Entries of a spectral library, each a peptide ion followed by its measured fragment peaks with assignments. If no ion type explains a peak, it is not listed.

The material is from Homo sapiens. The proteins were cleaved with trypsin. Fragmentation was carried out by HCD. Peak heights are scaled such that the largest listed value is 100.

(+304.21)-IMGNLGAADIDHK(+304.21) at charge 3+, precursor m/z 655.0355
```
(110.071 43) immonium H;
(172.071 5) int. GN;
(225.098 4) int. DH-CO;
(253.093 7) int. DH;
(258.108 4) int. AAD;
(294.693 28) y2++;
(303.112 6) int. MGN;
(305.214 19) intact tag;
(315.129 5) int. GAAD;
(343.201 3) y3-H2O++;
(352.206 13) y3++;
(390.303 12) a1+;
(408.748 6) y4++;
(418.298 35) b1+;
(451.320 61) y1+;
(466.262 5) y5++;
(501.780 5) y6++;
(537.298 3) y7++;
(549.338 22) b2+;
(565.804 5) y8++;
(588.378 50) y2+;
(606.360 18) b3+;
(685.396 3) y3-H2O+;
(692.407 9) a4+;
(703.405 32) y3+;
(720.402 100) b4+;
(773.402 5) y12++;
(805.492 6) a5+;
(816.488 11) y4+;
(833.486 18) b5+;
(873.481 4) b6-NH3+;
(890.508 23) b6+;
(931.515 12) y5+;
(933.547 4) a7+;
(961.545 13) b7+;
(1002.553 9) y6+;
(1032.581 5) b8+;
(1073.589 4) y7+;
(1130.607 13) y8+;
(1147.607 20) b9+;
(1375.717 7) b11+
```
Probability: 0.99

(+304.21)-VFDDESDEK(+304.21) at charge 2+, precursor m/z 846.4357
```
(305.216 81) intact tag;
(376.288 61) a1+;
(404.285 100) b1+;
(451.322 67) y1+;
(551.351 17) b2+;
(562.351 8) y2-H2O+;
(580.364 69) y2+;
(666.380 57) b3+;
(695.389 19) y3+;
(781.404 52) b4+;
(782.418 48) y4+;
(837.430 15) precursor-H2O++;
(882.451 8) a5+;
(893.452 12) y5-H2O+;
(910.448 23) b5+;
(911.463 46) y5+;
(997.483 17) b6+;
(1026.489 31) y6+;
(1112.506 42) b7+;
(1141.518 19) y7+;
(1241.549 21) b8+;
(1288.581 43) y8+
```
Probability: 0.99

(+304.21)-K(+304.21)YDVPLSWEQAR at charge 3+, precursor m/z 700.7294
```
(158.092 8) y1-NH3+;
(159.091 11) immonium W;
(175.119 39) y1+;
(229.130 4) y2-NH3+;
(246.156 5) y2+;
(274.118 4) int. SW;
(298.176 5) int. PLS;
(305.215 12) intact tag;
(369.263 8) b1++;
(374.214 20) y3+;
(503.257 5) y4+;
(508.308 78) b3++;
(557.842 27) b4++;
(606.370 5) b5++;
(662.910 10) b6++;
(689.335 9) y5+;
(697.422 8) b7-H2O++;
(706.426 10) b7++;
(776.367 22) y6+;
(855.471 14) b9-NH3++;
(889.452 11) y7+;
(986.503 90) y8+;
(1015.611 9) b3+;
(1067.562 5) y9-H2O+;
(1068.552 6) y9-NH3+;
(1085.571 100) y9+;
(1200.599 14) y10+;
(1363.660 25) y11+
```
Probability: 0.99

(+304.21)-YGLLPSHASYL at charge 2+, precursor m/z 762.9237
```
(110.071 100) immonium H;
(136.075 9) immonium Y;
(157.097 2) int. PS-CO;
(167.081 2) int. PS-H2O;
(181.108 3) int. HA-CO;
(185.092 3) int. PS;
(197.103 3) int. SH-CO;
(207.088 2) int. SH-H2O;
(209.103 11) int. HA;
(225.098 2) int. SH;
(278.125 3) int. SHA-H2O;
(295.165 2) y2+;
(296.135 4) int. SHA;
(304.143 3) int. PSH-H2O;
(305.215 4) intact tag;
(322.151 4) int. PSH;
(393.187 5) int. PSHA;
(440.283 2) a1+;
(468.279 8) b1+;
(480.220 4) int. PSHAS;
(525.300 13) b2+;
(527.804 10) b7-H2O++;
(536.810 9) b7++;
(563.326 2) b8-H2O++;
(572.328 9) b8++;
(590.291 3) y5+;
(606.838 10) b9-H2O++;
(610.389 11) a3+;
(615.843 6) b9++;
(638.384 54) b3+;
(643.282 2) int. PSHASY;
(723.473 7) a4+;
(751.468 84) b4+;
(756.366 2) y7-H2O+;
(774.375 6) y7+;
(848.522 2) b5+;
(907.558 5) a6+;
(917.542 16) b6-H2O+;
(935.553 32) b6+
```
Probability: 0.99

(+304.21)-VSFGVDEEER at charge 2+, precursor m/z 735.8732
```
(112.087 7) immonium R-NH3;
(120.081 4) immonium F;
(158.092 13) y1-NH3+;
(175.119 71) y1+;
(241.081 4) int. EE-H2O;
(245.076 8) int. DE;
(259.092 4) int. EE;
(272.124 4) int. GVD;
(287.134 8) y2-NH3+;
(292.128 4) int. SFG;
(304.161 59) y2+;
(305.215 15) intact tag;
(374.118 4) int. DEE;
(376.288 20) a1+;
(404.283 34) b1+;
(433.203 23) y3+;
(491.315 13) b2+;
(544.235 9) y4-H2O+;
(562.245 100) y4+;
(610.391 4) a3+;
(620.374 3) b3-H2O+;
(638.383 10) b3+;
(660.245 8) y5-NH3+;
(677.272 11) y5+;
(695.404 25) b4+;
(726.867 4) precursor-H2O++;
(766.478 6) a5+;
(794.472 13) b5+;
(816.333 4) y7-NH3+;
(833.361 14) y7+;
(909.500 28) b6+;
(980.430 13) y8+;
(1038.542 11) b7+;
(1050.436 4) y9-NH3+;
(1067.460 37) y9+;
(1167.573 9) b8+
```
Probability: 0.99

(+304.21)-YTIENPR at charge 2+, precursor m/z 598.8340
```
(112.087 13) immonium R-NH3;
(158.092 21) y1-NH3+;
(175.119 45) y1+;
(255.145 100) y2-NH3+;
(272.171 75) y2+;
(305.216 37) intact tag;
(305.668 13) y5-H2O++;
(369.188 43) y3-NH3+;
(386.214 62) y3+;
(468.278 32) b1+;
(569.326 53) b2+;
(628.340 14) y5+;
(682.409 35) b3+;
(729.388 23) y6+;
(811.452 50) b4+;
(925.495 31) b5+
```
Probability: 0.99